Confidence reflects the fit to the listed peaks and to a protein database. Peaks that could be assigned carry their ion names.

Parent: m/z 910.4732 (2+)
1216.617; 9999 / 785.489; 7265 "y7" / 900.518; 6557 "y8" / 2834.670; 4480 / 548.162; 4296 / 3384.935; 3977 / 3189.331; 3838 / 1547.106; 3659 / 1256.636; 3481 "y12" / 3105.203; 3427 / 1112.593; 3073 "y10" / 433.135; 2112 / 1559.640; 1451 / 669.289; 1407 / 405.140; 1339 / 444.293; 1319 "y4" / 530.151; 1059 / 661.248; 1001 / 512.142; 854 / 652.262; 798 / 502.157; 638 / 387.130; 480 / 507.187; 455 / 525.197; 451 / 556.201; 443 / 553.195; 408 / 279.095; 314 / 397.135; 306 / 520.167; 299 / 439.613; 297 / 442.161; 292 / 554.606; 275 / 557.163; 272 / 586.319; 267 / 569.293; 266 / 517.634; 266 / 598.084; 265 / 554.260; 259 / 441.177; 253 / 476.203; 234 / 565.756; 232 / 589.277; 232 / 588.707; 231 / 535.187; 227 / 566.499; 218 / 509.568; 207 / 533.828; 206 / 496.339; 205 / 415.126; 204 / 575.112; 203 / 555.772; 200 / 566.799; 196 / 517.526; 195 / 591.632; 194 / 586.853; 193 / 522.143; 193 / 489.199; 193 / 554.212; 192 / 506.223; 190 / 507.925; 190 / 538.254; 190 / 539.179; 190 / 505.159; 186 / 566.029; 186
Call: YLMGVGSPDDLVEGVIR (90%)
Mods: none | Bonds covered: 5 of 16 | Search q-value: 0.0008 | Protein: Queuine tRNA-ribosyltransferase (tgt, Q183P1) | Taxon: Clostridioides difficile | Neutral mass: 1818.932 Da | Order not fixed by the main ion series: Y1-V5, G6-S7, P8-D9, L11-E13, G14-R17

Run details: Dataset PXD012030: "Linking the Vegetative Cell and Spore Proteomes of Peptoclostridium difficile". Sample species: Clostridioides difficile 630. The sample was digested using trypsin.